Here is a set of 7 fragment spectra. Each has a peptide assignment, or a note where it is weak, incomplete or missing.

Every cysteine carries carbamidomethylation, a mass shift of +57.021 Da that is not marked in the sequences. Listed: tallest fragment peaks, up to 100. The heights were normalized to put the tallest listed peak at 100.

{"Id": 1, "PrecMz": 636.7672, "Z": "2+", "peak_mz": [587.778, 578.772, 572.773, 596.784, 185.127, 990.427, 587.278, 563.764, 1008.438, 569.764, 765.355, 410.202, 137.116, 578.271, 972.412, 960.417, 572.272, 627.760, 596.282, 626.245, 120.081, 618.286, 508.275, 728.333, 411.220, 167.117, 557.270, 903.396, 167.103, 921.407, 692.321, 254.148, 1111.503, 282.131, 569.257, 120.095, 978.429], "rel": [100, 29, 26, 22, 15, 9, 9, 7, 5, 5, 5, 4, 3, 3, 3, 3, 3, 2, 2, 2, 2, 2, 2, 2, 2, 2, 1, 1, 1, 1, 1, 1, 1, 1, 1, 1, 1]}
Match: R[Label:13C(6)15N(4)]SSS[Phospho]FGNFDR[Label:13C(6)15N(4)]
Assignment confidence: leaning
Competing matches: R[Label:13C(6)15N(4)]SS[Phospho]SFGNFDR[Label:13C(6)15N(4)], doubtful
Localization is not certain.
Protein: SAM domain-containing protein SAMSN-1 (SAMSN1, Q9NSI8)
Location: 20-29
Peak annotations (top candidate): 185.127 [y1+]; 618.286 [y5+]; 765.355 [y6+]; 254.148 [b2+]; 167.117 [y1-H2O+]; 921.407 [y8-H3PO4+]; 1008.438 [y9-H3PO4+]; 410.202 [b4-H3PO4+]; 557.270 [b5-H3PO4+]; 728.333 [b7-H3PO4+]; 990.427 [b9-H3PO4+]; 587.778 [precursor-H3PO4++]; 627.760 [precursor-H2O++]; 120.081 [F immonium]

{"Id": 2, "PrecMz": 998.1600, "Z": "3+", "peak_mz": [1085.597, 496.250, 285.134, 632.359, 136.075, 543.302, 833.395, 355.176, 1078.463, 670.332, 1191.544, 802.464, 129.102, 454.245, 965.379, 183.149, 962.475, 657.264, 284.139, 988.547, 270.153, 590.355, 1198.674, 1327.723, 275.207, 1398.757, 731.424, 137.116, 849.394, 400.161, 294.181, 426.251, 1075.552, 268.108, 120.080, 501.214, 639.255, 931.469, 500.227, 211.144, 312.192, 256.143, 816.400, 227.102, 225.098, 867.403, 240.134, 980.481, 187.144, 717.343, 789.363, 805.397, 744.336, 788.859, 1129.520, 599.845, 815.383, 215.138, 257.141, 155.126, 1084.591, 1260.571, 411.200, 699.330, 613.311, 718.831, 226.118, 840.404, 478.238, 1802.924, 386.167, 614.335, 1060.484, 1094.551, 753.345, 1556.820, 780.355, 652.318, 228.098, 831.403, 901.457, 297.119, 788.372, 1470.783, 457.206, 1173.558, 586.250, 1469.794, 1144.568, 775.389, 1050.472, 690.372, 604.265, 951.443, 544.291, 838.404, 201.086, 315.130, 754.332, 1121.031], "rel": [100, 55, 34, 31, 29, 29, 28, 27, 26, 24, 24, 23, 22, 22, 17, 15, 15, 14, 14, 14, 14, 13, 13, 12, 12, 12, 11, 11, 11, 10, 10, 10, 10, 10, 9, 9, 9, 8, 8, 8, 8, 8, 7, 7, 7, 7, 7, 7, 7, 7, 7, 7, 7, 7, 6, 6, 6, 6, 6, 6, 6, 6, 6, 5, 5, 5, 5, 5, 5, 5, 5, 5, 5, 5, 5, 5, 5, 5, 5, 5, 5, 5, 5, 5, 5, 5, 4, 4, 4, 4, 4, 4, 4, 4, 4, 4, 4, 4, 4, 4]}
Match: FHDTSS[Phospho]PLLISGTSAAELPWAVK[Label:13C(6)15N(2)]PEDK[Label:13C(6)15N(2)]
Assignment confidence: leaning
Competing matches: FHDTS[Phospho]SPLLISGTSAAELPWAVK[Label:13C(6)15N(2)]PEDK[Label:13C(6)15N(2)], doubtful
Localization is not certain.
Protein: Epidermal growth factor receptor substrate 15 (EPS15, P42566)
Location: 103-129
Peak annotations (top candidate): 155.126 [y1+]; 270.153 [y2+]; 496.250 [y4+]; 632.359 [y5+]; 731.424 [y6+]; 802.464 [y7+]; 988.547 [y8+]; 1085.597 [y9+]; 543.302 [y9++]; 1198.674 [y10+]; 599.845 [y10++]; 1327.723 [y11+]; 1398.757 [y12+]; 1469.794 [y13+]; 1556.820 [y14+]; 901.457 [y17++]; 285.134 [b2+]; 400.161 [b3+]; 501.214 [b4+]; 965.379 [b8+]; 1078.463 [b9+]; 1191.544 [b10+]; 718.831 [b13++]; 137.116 [y1-H2O+]; 478.238 [y4-H2O+]; 657.264 [b6-H3PO4+]; 867.403 [b8-H3PO4+]; 980.481 [b9-H3PO4+]; 1260.571 [b11-H2O+]; 753.345 [b14-H2O++]; 788.859 [b15-H2O++]; 257.141 [a2+]; 1050.472 [a9+]; 183.149 [int(PL-CO)]; 201.086 [int(AE)]; 211.144 [int(PL)]; 227.102 [int(PE)]; 256.143 [int(PW-CO)]; 284.139 [int(PW)]; 355.176 [int(PWA)]; 454.245 [int(PWAV)]; 590.355 [int(PWAVK[Label:13C(6)15N(2)])]; 120.080 [F immonium]; 789.363 [b15-H2O++ 13C]; 1470.783 [y13+ 13C]

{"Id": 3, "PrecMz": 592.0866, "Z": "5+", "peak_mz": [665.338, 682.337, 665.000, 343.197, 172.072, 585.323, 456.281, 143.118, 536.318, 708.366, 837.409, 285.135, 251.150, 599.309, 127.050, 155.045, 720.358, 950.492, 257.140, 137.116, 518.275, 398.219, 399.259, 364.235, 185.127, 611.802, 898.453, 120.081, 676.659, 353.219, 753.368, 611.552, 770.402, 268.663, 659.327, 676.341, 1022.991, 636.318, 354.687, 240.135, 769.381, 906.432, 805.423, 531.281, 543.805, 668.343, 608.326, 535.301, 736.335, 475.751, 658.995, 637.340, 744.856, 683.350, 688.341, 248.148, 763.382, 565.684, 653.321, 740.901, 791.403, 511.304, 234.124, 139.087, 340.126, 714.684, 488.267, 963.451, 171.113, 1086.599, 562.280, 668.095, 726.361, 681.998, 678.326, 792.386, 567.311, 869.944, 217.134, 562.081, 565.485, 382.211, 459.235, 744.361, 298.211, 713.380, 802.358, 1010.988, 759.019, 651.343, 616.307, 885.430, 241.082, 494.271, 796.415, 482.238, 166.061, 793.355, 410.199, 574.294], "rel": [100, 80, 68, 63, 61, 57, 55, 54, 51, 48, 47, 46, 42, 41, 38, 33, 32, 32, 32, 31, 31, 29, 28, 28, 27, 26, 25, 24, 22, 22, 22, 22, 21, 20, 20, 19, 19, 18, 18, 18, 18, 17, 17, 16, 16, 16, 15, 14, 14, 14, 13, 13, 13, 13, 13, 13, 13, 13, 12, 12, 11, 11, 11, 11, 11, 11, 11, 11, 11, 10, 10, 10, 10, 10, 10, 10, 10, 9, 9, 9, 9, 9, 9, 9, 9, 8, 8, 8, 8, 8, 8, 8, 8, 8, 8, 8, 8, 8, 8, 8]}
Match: GNLLHFPSS[Phospho]QGEEEK[Label:13C(6)15N(2)]EK[Label:13C(6)15N(2)]LEGDHTIR[Label:13C(6)15N(4)]
Assignment confidence: tentative
Competing matches: GNLLHFPS[Phospho]SQGEEEK[Label:13C(6)15N(2)]EK[Label:13C(6)15N(2)]LEGDHTIR[Label:13C(6)15N(4)], tentative
Localization is not certain.
Protein: TP53-binding protein 1 (TP53BP1, Q12888)
Location: 1060-1084
Peak annotations (top candidate): 185.127 [y1+]; 298.211 [y2+]; 399.259 [y3+]; 536.318 [y4+]; 268.663 [y4++]; 651.343 [y5+]; 708.366 [y6+]; 354.687 [y6++]; 837.409 [y7+]; 950.492 [y8+]; 475.751 [y8++]; 1086.599 [y9+]; 543.805 [y9++]; 608.326 [y10++]; 740.901 [y12++]; 494.271 [y12+++]; 805.423 [y13++]; 869.944 [y14++]; 898.453 [y15++]; 599.309 [y15+++]; 759.019 [y19+++]; 172.072 [b2+]; 535.301 [b5+]; 410.199 [y7-H2O++]; 796.415 [y13-H2O++]; 155.045 [b2-NH3+]; 518.275 [b5-NH3+]; 665.338 [b6-NH3+]; 364.235 [int(LLH)]; 398.219 [int(LHF)]; 511.304 [int(LLHF)]; 120.081 [F immonium]

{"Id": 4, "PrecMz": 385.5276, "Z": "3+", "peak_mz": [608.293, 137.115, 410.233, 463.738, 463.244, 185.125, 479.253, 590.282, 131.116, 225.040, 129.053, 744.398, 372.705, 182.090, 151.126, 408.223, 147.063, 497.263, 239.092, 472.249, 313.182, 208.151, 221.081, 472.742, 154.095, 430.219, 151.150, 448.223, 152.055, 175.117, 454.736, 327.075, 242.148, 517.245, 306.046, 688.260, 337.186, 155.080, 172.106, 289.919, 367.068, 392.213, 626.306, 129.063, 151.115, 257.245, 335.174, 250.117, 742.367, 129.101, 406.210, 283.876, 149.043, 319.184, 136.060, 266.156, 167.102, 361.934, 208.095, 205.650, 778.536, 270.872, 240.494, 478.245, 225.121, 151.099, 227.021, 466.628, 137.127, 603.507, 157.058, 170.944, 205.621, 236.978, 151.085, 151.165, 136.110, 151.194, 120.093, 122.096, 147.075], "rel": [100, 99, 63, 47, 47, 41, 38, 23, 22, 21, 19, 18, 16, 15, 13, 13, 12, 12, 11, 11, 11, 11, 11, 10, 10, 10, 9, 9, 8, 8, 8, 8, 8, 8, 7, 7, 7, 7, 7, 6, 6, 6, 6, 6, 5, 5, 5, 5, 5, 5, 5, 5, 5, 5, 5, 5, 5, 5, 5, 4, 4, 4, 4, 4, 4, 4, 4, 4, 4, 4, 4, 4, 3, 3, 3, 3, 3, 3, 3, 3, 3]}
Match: LQAK[Label:13C(6)15N(2)]ES[Phospho]PQR[Label:13C(6)15N(4)]
Assignment confidence: confident
Competing matches: nothing close
Protein: WD repeat-containing protein 43 (WDR43, Q15061)
Location: 72-80
Residues whose order the peaks leave open: L1-Q2, K4-S6, P7-Q8
Peak annotations: 185.125 [y1+]; 410.233 [y3+]; 205.621 [y3++]; 242.148 [b2+]; 313.182 [b3+]; 479.253 [y4-H3PO4+]; 608.293 [y5-H3PO4+]; 688.260 [y5-H2O+]; 408.223 [y7-H3PO4++]; 472.249 [y8-H3PO4++]; 225.121 [b2-NH3+]; 744.398 [b7-H3PO4+]; 372.705 [b7-H3PO4++]; 319.184 [int(AK[Label:13C(6)15N(2)]E-H2O)]; 337.186 [int(AK[Label:13C(6)15N(2)]E)]; 472.742 [y8-H3PO4++ 13C]

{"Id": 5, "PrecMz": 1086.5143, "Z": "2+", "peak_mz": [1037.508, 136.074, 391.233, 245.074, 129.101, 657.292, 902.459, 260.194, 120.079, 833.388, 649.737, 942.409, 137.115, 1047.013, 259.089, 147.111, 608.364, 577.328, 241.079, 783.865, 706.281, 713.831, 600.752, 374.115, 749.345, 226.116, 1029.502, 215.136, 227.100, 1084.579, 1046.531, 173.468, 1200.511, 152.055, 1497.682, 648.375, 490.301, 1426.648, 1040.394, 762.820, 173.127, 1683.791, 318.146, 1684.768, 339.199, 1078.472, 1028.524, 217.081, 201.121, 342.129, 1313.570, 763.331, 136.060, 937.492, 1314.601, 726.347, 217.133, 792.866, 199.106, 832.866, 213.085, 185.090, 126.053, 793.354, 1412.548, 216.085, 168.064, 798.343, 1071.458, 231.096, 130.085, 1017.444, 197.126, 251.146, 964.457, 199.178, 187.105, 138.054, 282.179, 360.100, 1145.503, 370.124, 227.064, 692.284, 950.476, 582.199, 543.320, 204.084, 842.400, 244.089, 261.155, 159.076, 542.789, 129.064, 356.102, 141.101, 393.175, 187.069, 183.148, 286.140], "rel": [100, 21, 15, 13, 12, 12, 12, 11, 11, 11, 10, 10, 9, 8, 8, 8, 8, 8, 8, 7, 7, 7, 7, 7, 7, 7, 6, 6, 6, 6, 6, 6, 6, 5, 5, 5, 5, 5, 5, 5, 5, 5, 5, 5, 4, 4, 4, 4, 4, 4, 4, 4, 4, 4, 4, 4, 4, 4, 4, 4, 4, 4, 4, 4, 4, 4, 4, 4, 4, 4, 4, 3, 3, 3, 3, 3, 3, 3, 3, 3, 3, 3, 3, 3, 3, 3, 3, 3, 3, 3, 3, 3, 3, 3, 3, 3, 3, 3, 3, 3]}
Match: S[Phospho]NSGRELTDEEILASVMIK
Assignment confidence: leaning
Competing matches: SNS[Phospho]GRELTDEEILASVMIK, doubtful
Localization is not certain.
Protein: WD repeat-containing protein 44 (WDR44, Q5JSH3)
Location: 342-360
Peak annotations (top candidate): 147.111 [y1+]; 260.194 [y2+]; 391.233 [y3+]; 490.301 [y4+]; 577.328 [y5+]; 648.375 [y6+]; 902.459 [y16++]; 582.199 [b5+]; 1040.394 [b9+]; 649.737 [b11++]; 706.281 [b12++]; 762.820 [b13++]; 798.343 [b14++]; 129.101 [y1-H2O+]; 130.085 [y1-NH3+]; 726.347 [b7-H3PO4+]; 942.409 [b9-H3PO4+]; 1071.458 [b10-H3PO4+]; 1200.511 [b11-H3PO4+]; 600.752 [b11-H3PO4++]; 1313.570 [b12-H3PO4+]; 657.292 [b12-H3PO4++]; 1426.648 [b13-H3PO4+]; 713.831 [b13-H3PO4++]; 1497.682 [b14-H3PO4+]; 749.345 [b14-H3PO4++]; 792.866 [b15-H3PO4++]; 832.866 [b15-H2O++]; 1683.791 [b16-H3PO4+]; 842.400 [b16-H3PO4++]; 964.457 [b18-H3PO4++]; 1037.508 [precursor-H3PO4++]; 159.076 [int(AS)]; 187.105 [int(SV)]; 197.126 [int(LT-H2O)]; 215.136 [int(LT)]; 217.081 [int(TD)]; 227.064 [int(DE-H2O)]; 231.096 [int(EE-CO)]; 241.079 [int(EE-H2O)]; 245.074 [int(DE)]; 259.089 [int(EE)]; 318.146 [int(SVM)]; 356.102 [int(DEE-H2O)]; 374.115 [int(DEE)]; 763.331 [b13++ 13C]; 793.354 [b15-H3PO4++ 13C]; 1684.768 [b16-H3PO4+ 13C]

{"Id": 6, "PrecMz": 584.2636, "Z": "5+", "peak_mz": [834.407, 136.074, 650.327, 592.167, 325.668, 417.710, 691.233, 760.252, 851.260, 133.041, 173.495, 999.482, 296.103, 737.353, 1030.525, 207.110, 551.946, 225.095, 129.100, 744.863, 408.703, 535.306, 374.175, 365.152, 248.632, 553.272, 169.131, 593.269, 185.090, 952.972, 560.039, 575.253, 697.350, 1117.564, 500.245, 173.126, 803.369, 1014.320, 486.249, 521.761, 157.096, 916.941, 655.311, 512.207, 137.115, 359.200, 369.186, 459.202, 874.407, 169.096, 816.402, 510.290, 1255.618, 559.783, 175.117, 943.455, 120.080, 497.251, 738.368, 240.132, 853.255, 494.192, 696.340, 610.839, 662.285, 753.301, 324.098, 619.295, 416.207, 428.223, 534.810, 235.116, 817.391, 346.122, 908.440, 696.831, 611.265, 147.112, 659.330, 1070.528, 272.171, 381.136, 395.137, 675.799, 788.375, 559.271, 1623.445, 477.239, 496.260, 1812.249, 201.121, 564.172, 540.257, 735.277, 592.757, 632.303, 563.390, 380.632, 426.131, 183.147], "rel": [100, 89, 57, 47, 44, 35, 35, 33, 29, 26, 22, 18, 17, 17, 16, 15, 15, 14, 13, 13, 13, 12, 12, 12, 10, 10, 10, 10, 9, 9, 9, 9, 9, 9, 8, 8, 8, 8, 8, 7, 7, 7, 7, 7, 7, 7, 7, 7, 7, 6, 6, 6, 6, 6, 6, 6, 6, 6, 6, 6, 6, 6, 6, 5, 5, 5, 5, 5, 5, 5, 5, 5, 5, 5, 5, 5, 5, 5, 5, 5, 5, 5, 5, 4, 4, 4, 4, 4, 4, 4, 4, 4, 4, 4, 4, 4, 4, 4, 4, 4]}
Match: HSS[Phospho]AEVCYAGSLSPHHSPVPSPGHSPR
Assignment confidence: fairly confident
Competing matches: HS[Phospho]SAEVCYAGSLSPHHSPVPSPGHSPR, doubtful
Localization is not certain.
Protein: Nuclear factor of activated T-cells, cytoplasmic 3 (NFATC3, Q12968)
Location: 276-302
Residues whose order the peaks leave open: H1-S2, S3-E5, G10-L12, P18-V19
Peak annotations (top candidate): 175.117 [y1+]; 272.171 [y2+]; 359.200 [y3+]; 496.260 [y4+]; 248.632 [y4++]; 553.272 [y5+]; 650.327 [y6+]; 325.668 [y6++]; 737.353 [y7+]; 369.186 [y7++]; 834.407 [y8+]; 417.710 [y8++]; 1030.525 [y10+]; 1117.564 [y11+]; 559.271 [y11++]; 696.340 [y13++]; 744.863 [y14++]; 788.375 [y15++]; 916.941 [y18++]; 225.095 [b2+]; 592.167 [b5+]; 691.233 [b6+]; 346.122 [b6++]; 851.260 [b7+]; 426.131 [b7++]; 1014.320 [b8+]; 632.303 [y6-H2O+]; 816.402 [y8-H2O+]; 817.391 [y8-NH3+]; 408.703 [y8-H2O++]; 619.295 [y12-NH3++]; 908.440 [y18-NH3++]; 943.455 [y19-H2O++]; 365.152 [b4-H3PO4+]; 494.192 [b5-H3PO4+]; 593.269 [b6-H3PO4+]; 753.301 [b7-H3PO4+]; 564.172 [a5+]; 157.096 [int(SP-CO)]; 173.126 [int(SL-CO)]; 185.090 [int(SP)]; 201.121 [int(SL)]; 235.116 [int(PH)]; 296.103 [int(CY-CO)]; 324.098 [int(CY)]; 395.137 [int(CYA)]; 459.202 [int(SPHH)]; 133.041 [C(cam) immonium]; 136.074 [Y immonium]; 696.831 [y13++ 13C]; 738.368 [y7+ 13C]

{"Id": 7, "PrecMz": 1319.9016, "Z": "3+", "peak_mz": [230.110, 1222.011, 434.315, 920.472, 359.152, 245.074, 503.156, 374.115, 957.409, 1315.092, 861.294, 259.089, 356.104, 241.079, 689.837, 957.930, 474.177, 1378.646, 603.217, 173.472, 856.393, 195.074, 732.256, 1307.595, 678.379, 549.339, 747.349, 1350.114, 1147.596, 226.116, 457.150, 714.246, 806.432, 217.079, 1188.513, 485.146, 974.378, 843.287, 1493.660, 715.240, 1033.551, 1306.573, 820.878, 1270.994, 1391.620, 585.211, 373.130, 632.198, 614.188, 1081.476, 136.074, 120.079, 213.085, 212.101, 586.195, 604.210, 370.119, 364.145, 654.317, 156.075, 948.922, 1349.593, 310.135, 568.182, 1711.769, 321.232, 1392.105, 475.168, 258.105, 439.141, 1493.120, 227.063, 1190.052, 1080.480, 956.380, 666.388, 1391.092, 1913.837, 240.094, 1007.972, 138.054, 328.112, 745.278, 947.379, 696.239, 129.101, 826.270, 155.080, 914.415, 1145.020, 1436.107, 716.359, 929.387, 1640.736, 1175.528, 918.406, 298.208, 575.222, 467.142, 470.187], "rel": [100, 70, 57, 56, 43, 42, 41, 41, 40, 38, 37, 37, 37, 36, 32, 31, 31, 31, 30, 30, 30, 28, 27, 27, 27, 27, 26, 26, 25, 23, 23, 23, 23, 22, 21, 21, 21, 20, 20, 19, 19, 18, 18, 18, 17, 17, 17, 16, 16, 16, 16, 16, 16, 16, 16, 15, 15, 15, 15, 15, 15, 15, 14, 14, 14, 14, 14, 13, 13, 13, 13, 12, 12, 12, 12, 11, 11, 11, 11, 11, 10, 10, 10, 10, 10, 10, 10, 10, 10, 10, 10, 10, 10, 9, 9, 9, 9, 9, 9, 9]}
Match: TQEDEEEISTS[Phospho]PGVSEFVSDAFDACNLNQEDLR[Label:13C(6)15N(4)]K[Label:13C(6)15N(2)]
Assignment confidence: fairly confident
Competing matches: nothing close
Protein: Synapse-associated protein 1 (SYAP1, Q96A49)
Location: 259-292
Residues whose order the peaks leave open: T1-Q2, S9-S11, P12-V14, F17-V18, S19-D20, R33-K34
Peak annotations: 321.232 [y2+]; 434.315 [y3+]; 549.339 [y4+]; 678.379 [y5+]; 806.432 [y6+]; 920.472 [y7+]; 1033.551 [y8+]; 1147.596 [y9+]; 1307.595 [y10+]; 654.317 [y10++]; 1378.646 [y11+]; 689.837 [y11++]; 1493.660 [y12+]; 747.349 [y12++]; 1640.736 [y13+]; 820.878 [y13++]; 1711.769 [y14+]; 856.393 [y14++]; 1913.837 [y16+]; 957.409 [y16++]; 1080.480 [y18++]; 1145.020 [y19++]; 1188.513 [y20++]; 1315.092 [y23++]; 230.110 [b2+]; 359.152 [b3+]; 474.177 [b4+]; 603.217 [b5+]; 732.256 [b6+]; 861.294 [b7+]; 974.378 [b8+]; 948.922 [y16-NH3++]; 1306.573 [y23-NH3++]; 1349.593 [y24-H3PO4++]; 212.101 [b2-H2O+]; 213.085 [b2-NH3+]; 457.150 [b4-NH3+]; 585.211 [b5-H2O+]; 586.195 [b5-NH3+]; 714.246 [b6-H2O+]; 715.240 [b6-NH3+]; 843.287 [b7-H2O+]; 956.380 [b8-H2O+]; 575.222 [a5+]; 155.080 [int(PG)]; 217.079 [int(SE)]; 227.063 [int(ED-H2O)]; 240.094 [int(QE-H2O)]; 241.079 [int(EE-H2O)]; 245.074 [int(ED)]; 258.105 [int(QE)]; 259.089 [int(EE)]; 356.104 [int(EDE-H2O)]; 364.145 [int(SEF)]; 373.130 [int(QED)]; 374.115 [int(EDE)]; 503.156 [int(EDEE)]; 120.079 [F immonium]; 604.210 [b5+ 13C]; 1350.114 [y24-H3PO4++ 13C]

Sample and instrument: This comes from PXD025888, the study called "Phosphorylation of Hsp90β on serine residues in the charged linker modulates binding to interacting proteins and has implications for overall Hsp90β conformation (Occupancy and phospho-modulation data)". Organism(s): Homo sapiens. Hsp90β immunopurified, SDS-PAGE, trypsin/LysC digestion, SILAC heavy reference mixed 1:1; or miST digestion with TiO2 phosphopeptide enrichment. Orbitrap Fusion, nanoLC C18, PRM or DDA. Spectra from Orbitrap Fusion.